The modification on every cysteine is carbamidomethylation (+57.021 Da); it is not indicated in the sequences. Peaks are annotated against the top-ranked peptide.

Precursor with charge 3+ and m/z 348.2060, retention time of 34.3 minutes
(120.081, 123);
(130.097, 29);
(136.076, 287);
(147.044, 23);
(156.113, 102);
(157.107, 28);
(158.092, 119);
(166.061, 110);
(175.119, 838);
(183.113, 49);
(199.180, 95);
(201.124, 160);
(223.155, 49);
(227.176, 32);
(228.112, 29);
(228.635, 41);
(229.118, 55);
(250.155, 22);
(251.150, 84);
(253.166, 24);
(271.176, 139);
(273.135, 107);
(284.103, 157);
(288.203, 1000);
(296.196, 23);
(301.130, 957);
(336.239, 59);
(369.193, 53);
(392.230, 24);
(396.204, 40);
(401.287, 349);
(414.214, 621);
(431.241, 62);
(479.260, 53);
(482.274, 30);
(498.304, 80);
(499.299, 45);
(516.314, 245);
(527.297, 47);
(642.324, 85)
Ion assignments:
y_1 +R	175.119
y_2 +L	288.203
y_3 +L	401.287
y_4 +D	516.314
b_2 +HY	301.130
b_3 +I	414.214
b_4 +L	527.297
b_5 +D	642.324
y_1-H2O	157.107
y_1-NH3	158.092
y_2-NH3	271.176
y_4-H2O	498.304
b_3-H2O	396.204
a_2	273.135
a_4	499.299
int IL-CO	199.180
int LD-CO	201.124
int IL	227.176
int LD	229.118
imm Y	136.076
Assignment: HYILDLLR
Confidence: very high, 99%
Alternative assignments: none in contention
Mods: none; Calculated mass: 1041.5971 Da; Precursor mass error: -0.9 ppm; Share of listed intensity explained: 82%; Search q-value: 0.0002; Taxon: Gallus gallus; Observed mass: 1041.596 Da; Order not shown by the fragments: H1-Y2

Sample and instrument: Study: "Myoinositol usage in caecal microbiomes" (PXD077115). Source species: Gallus gallus. Culture cell pellets washed in PBS, lysed in SDS buffer, SDS-PAGE with in-gel trypsin digestion, C18 stage-tip cleanup; label-free LC-MS/MS on Orbitrap; protein-SIP analysis with Sipros4. The sample: material: enrichment culture cell pellet from caecal digesta; treatment: 13C-labelled myo-inositol, 1 mM; dose: 1 mM; time: 8 hour incubation; medium: anaerobic minimal medium, 39 °C. Cleaved with trypsin. Data were collected with HCD fragmentation on Q Exactive HF.